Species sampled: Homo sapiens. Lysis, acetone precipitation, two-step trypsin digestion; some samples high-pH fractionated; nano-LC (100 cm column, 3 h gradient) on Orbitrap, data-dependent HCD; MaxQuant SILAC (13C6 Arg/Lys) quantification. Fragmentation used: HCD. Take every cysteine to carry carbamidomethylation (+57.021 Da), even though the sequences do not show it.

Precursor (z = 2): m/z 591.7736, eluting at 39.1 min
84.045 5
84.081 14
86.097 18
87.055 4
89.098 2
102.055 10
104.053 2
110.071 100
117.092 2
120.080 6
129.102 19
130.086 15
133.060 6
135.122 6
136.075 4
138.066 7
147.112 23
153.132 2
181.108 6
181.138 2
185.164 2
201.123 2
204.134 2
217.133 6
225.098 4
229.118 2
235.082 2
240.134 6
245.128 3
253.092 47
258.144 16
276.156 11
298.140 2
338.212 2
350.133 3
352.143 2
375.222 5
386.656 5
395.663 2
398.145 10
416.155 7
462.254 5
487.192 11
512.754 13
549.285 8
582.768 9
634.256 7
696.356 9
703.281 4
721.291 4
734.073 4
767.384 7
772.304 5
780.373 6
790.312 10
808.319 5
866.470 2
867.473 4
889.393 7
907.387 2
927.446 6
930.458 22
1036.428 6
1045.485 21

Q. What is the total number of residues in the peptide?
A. The peptide is 10 residues long.

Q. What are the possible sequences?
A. HDYAFSSVEK (confidence 0.99)

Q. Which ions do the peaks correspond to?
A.
  147.112 y1+ +K
  276.156 y2+ +E
  375.222 y3+ +V
  462.254 y4+ +S
  549.285 y5+ +S
  696.356 y6+ +F
  767.384 y7+ +A
  930.458 y8+ +Y
  1045.485 y9+ +D
  253.092 b2+ +HD
  416.155 b3+ +Y
  487.192 b4+ +A
  634.256 b5+ +F
  721.291 b6+ +S
  808.319 b7+ +S
  907.387 b8+ +V
  1036.428 b9+ +E
  129.102 y1-H2O+
  130.086 y1-NH3+
  258.144 y2-H2O+
  235.082 b2-H2O+
  398.145 b3-H2O+
  703.281 b6-H2O+
  352.143 b6-H2O++
  790.312 b7-H2O+
  395.663 b7-H2O++
  889.393 b8-H2O+
  225.098 a2+
  582.768 parent-H2O++
  201.123 int. VE-CO
  229.118 int. VE
  350.133 int. DYA
  84.045 immonium E-H2O
  84.081 immonium K-NH3
  102.055 immonium E
  110.071 immonium H
  120.080 immonium F
  136.075 immonium Y

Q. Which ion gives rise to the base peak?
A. m/z 110.071: immonium H, the immonium ion of histidine.

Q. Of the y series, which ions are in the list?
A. y1, y2, y3, y4, y5, y6, y7, y8 and y9.